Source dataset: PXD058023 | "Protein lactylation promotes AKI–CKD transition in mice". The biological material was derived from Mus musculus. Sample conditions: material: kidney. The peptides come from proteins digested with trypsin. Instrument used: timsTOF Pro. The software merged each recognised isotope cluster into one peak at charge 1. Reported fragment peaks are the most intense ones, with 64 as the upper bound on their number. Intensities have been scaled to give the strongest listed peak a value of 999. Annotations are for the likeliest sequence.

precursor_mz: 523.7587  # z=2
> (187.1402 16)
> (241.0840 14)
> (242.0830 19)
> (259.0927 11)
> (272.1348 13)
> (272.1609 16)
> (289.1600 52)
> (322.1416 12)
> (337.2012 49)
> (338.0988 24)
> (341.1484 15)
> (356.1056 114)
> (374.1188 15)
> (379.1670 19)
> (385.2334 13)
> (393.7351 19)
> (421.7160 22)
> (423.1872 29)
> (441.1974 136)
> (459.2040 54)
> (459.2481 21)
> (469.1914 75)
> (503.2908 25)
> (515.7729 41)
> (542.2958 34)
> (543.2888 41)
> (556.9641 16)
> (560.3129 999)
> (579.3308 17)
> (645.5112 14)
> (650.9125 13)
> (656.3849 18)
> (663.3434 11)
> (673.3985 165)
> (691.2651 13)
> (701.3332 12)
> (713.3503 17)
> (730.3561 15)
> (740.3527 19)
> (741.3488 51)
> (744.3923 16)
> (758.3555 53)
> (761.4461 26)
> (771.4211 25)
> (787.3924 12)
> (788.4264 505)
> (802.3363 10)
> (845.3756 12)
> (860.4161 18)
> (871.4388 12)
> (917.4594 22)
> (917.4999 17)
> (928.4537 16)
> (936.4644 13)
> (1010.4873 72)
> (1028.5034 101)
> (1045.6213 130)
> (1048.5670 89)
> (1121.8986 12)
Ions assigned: 289.1600 y2; 503.2908 y3; 560.3129 y4; 673.3985 y5; 337.2012 y5^2+; 788.4264 y6; 917.4594 y7; 259.0927 b2; 374.1188 b3; 758.3555 b6; 272.1348 y2-NH3; 543.2888 y4-NH3; 241.0840 b2-H2O; 356.1056 b3-H2O; 469.1914 b4-H2O; 740.3527 b6-H2O; 730.3561 a6; 272.1609 int. GK(hib)
Best match: EEDIGK(hib)NR
Confidence: 90%
Precursor error: -1.1 ppm; Intensity explained: 64%; Backbone bonds with an ion: 6 of 7; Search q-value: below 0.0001; Observed mass: 1045.503 Da